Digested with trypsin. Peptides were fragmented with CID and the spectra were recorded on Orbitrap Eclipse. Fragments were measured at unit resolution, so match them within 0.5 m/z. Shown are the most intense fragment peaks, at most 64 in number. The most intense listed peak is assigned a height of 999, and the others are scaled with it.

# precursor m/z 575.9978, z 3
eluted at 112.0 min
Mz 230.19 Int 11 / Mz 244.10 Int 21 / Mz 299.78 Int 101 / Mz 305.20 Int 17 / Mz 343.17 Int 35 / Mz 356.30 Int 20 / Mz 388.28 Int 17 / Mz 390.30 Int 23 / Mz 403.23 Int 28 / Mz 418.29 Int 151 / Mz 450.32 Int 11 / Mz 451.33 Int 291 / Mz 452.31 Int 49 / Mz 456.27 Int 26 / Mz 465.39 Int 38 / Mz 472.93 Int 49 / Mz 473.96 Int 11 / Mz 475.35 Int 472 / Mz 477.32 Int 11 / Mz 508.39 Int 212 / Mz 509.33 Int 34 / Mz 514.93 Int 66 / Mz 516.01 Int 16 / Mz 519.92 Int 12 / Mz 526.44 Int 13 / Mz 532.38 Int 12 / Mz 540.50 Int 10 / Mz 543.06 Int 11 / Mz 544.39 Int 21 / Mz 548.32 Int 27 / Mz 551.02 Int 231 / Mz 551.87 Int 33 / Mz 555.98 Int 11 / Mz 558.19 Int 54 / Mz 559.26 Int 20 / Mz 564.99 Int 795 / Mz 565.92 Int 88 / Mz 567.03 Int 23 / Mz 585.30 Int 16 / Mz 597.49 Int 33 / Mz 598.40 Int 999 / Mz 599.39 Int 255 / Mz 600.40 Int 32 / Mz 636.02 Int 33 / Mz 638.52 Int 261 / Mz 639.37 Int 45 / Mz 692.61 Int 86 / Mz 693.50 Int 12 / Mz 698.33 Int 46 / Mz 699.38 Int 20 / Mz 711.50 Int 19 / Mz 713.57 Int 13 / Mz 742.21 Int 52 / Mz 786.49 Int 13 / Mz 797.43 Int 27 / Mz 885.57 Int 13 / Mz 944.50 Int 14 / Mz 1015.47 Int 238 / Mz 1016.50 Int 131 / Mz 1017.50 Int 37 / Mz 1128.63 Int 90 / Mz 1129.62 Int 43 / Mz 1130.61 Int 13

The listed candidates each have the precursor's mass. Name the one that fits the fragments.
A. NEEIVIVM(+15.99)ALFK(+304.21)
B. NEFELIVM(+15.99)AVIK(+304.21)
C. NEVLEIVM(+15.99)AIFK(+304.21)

NEVLEIVM(+15.99)AIFK(+304.21), candidate C.

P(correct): 0.99
Peak assignments:
m/z 451.33: y(1)
m/z 598.40: y(2)
m/z 299.78: y(2)++
m/z 356.30: y(3)++
m/z 465.39: y(5)++
m/z 514.93: y(6)++
m/z 636.02: y(8)++
m/z 692.61: y(9)++
m/z 742.21: y(10)++
m/z 244.10: b(2)
m/z 343.17: b(3)
m/z 456.27: b(4)
m/z 698.33: b(6)
m/z 797.43: b(7)
m/z 944.50: b(8)
m/z 472.93: b(8)++
m/z 1015.47: b(9)
m/z 508.39: b(9)++
m/z 1128.63: b(10)
m/z 564.99: b(10)++
m/z 638.52: b(11)++
m/z 390.30: b(7)-H2O++
m/z 452.31: y(1) isotope
m/z 599.39: y(2) isotope
m/z 699.38: b(6) isotope
m/z 1016.50: b(9) isotope
m/z 1129.62: b(10) isotope